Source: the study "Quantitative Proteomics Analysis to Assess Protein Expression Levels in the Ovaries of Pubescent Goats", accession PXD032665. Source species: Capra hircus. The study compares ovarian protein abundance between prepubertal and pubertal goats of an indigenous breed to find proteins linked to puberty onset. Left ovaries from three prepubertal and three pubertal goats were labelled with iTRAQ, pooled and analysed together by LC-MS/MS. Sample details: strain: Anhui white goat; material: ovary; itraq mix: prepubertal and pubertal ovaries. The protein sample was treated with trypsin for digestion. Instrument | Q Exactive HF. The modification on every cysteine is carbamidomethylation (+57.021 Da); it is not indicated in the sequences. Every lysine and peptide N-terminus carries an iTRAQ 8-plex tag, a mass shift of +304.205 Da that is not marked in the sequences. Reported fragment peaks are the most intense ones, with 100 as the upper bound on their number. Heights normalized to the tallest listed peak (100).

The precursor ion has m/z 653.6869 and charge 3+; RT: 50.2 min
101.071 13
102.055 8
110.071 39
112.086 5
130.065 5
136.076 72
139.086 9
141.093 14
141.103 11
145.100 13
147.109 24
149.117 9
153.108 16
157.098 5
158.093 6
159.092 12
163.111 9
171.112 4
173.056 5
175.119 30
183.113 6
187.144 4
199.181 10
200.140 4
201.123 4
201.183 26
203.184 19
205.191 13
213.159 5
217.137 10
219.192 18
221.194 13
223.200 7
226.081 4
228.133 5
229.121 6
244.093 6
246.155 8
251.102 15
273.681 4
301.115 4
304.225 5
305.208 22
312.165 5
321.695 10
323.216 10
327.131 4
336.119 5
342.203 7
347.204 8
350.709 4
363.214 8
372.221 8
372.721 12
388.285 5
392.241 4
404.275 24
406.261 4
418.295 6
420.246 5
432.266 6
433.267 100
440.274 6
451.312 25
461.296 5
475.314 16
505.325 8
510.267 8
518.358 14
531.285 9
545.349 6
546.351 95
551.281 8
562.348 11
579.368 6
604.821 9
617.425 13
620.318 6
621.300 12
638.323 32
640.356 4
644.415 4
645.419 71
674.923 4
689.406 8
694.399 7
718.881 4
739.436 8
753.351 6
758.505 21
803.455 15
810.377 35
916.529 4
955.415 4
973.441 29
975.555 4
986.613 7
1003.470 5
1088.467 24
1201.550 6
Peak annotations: 175.119 -> y1 +R; 246.155 -> y2 +A; 347.204 -> y3 +T; 510.267 -> y4 +Y; 638.323 -> y5 +Q; 753.351 -> y6 +D; 810.377 -> y7 +G; 973.441 -> y8 +Y; 1088.467 -> y9 +D; 1201.550 -> y10 +L; 433.267 -> b1 +Q; 546.351 -> b2 +L; 645.419 -> b3 +V; 758.505 -> b4 +L; 986.613 -> b6 +LD; 158.093 -> y1-NH3; 620.318 -> y5-H2O; 621.300 -> y5-NH3; 955.415 -> y8-H2O; 518.358 -> a2; 617.425 -> a3; 173.056 -> internal GD; 213.159 -> internal LV; 244.093 -> internal DQ; 301.115 -> internal GDQ; 336.119 -> internal DYG; 342.203 -> internal LLD; 101.071 -> immonium Q; 112.086 -> immonium R-NH3; 136.076 -> immonium Y
Putative peptide: QLVLLDYGDQYTAR (99%)
Molecular formula: C81[13C]7H139N22[15N]O27
Theoretical neutral mass: 1958.0416 Da
Precursor error: -1.4 ppm
Bonds covered: 13 of 13
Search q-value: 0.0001
Observed mass: 1958.039 Da